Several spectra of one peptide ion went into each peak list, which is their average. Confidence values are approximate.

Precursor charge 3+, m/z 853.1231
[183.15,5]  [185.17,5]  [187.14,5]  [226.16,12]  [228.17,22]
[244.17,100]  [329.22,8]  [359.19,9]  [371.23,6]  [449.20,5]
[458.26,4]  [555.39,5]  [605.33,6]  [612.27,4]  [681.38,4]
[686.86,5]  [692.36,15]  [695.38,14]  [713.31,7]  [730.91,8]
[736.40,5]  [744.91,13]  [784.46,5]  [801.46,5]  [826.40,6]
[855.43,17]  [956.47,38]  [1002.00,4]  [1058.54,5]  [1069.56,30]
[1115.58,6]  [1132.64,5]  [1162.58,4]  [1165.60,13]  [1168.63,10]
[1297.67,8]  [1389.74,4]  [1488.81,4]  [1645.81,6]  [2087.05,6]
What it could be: {"VKTLLNDKGYQEVITYSFVDPK": 0.99}
Elemental formula: C118H185N27O36
Calculated monoisotopic mass: 2556.3476 Da
Bonds covered: 17 of 21
Source protein: Phenylalanine--tRNA ligase beta subunit (pheT, P07395)
Position in protein: 498-519
Protein's organism: Escherichia coli
Residues the ladder does not order: V1-K2, N6-D7, G9-Y10, P21-K22
Assigned peaks:
226.16	y_2-H2O
228.17	b_2
244.17	y_2
329.22	b_3
359.19	y_3
449.20	internal SFVD
458.26	y_4
555.39	b_5
605.33	y_5
686.86	b_12-NH3 2+
692.36	y_6
695.38	b_12 2+
736.40	b_13-NH3 2+
744.91	b_13 2+
784.46	b_7
801.46	b_14 2+
855.43	y_7
956.47	y_8
1002.00	y_17 2+
1058.54	y_18 2+
1069.56	y_9
1132.64	b_10
1165.60	y_20 2+
1168.63	y_10
1297.67	y_11
1389.74	b_12
1488.81	b_13
1645.81	y_14

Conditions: Species sampled: Escherichia coli. Ions fragmented via HCD.